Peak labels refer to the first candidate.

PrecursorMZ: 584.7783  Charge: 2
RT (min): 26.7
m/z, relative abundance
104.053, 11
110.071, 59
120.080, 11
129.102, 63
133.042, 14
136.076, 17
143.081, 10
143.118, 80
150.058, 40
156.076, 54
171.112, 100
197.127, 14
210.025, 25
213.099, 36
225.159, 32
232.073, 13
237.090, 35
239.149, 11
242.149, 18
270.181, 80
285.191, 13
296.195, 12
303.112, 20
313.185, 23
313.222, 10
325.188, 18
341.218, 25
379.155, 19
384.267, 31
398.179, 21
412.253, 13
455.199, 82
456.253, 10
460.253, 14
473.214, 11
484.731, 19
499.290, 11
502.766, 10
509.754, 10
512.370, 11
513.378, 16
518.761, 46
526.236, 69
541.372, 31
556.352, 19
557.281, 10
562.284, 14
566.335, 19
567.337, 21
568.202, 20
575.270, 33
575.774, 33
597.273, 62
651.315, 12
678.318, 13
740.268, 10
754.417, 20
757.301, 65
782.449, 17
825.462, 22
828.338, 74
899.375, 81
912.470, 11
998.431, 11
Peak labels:
110.071: immonium H
133.042: immonium C(cam)
143.081: AA internal
143.118: a2
156.076: y1
171.112: b2
213.099: y2
232.073: AC[+57.0215] internal
242.149: VAA internal
270.181: b3
303.112: AAC[+57.0215] internal
313.222: a4
341.218: b4
379.155: y8^2+
398.179: y4
412.253: b5
455.199: y5
526.236: y6
575.774: parent-H2O^2+
597.273: y7
757.301: y8
828.338: y9
899.375: y10
Call: GLVAAC[+57.0215]AAGGQGH
Estimated confidence: near certain, 99%
Chemical formula: C47H77N17O16S | Calculated mass: 1167.5455 Da | Matched intensity: 56% | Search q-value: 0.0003 | Neutral mass: 1167.542 Da | Order not shown by the fragments: G1-L2, G10-Q11

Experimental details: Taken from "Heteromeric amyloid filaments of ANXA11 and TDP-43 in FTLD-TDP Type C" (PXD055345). Taxonomy: Homo sapiens. Recorded for this sample: material: prefrontal cortex, sarkosyl-insoluble filament extract; clinical group: FTLD-TDP type C; extract: sarkosyl-insoluble, chymotrypsin digest; fraction: 2. Proteins were cut into peptides with chymotrypsin. Spectra were recorded on Q Exactive Plus using HCD fragmentation.